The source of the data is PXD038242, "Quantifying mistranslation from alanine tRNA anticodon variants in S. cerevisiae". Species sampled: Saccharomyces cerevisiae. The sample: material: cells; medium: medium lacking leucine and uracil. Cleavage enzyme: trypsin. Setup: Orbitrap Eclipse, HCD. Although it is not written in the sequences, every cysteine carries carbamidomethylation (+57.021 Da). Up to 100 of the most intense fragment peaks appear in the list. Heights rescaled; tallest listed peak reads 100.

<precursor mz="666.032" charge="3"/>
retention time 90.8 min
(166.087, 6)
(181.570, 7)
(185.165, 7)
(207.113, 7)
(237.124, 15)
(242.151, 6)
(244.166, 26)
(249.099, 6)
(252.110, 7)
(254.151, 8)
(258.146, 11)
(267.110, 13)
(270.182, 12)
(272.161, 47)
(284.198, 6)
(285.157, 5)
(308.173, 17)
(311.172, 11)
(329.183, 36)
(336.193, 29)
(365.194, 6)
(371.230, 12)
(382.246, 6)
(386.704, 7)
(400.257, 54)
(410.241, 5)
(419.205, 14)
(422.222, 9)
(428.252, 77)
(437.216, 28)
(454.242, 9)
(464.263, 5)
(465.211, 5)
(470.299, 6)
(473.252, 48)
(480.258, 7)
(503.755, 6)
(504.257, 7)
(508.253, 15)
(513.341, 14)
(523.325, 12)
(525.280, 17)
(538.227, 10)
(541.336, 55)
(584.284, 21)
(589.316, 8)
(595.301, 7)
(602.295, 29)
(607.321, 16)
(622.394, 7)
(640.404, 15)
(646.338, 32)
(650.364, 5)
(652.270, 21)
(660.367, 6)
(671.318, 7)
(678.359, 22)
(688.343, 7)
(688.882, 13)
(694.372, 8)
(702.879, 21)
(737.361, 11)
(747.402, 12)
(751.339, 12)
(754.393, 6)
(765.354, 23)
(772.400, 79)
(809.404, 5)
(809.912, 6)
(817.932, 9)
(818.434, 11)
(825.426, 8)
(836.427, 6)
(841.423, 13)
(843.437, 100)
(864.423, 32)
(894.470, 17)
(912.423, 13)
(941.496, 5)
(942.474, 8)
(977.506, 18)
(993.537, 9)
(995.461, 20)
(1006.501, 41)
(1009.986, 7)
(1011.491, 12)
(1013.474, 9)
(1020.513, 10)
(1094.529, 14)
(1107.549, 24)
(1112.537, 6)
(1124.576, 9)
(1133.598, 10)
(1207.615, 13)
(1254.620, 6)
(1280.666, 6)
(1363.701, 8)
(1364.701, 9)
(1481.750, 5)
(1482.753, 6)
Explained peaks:
660.37 → y5
747.40 → y6
894.47 → y7
993.54 → y8
329.18 → b3
311.17 → b3-H2O
Peptide: QVTIYDLK[Acetyl]VFSDSLK[Acetyl]R, 40%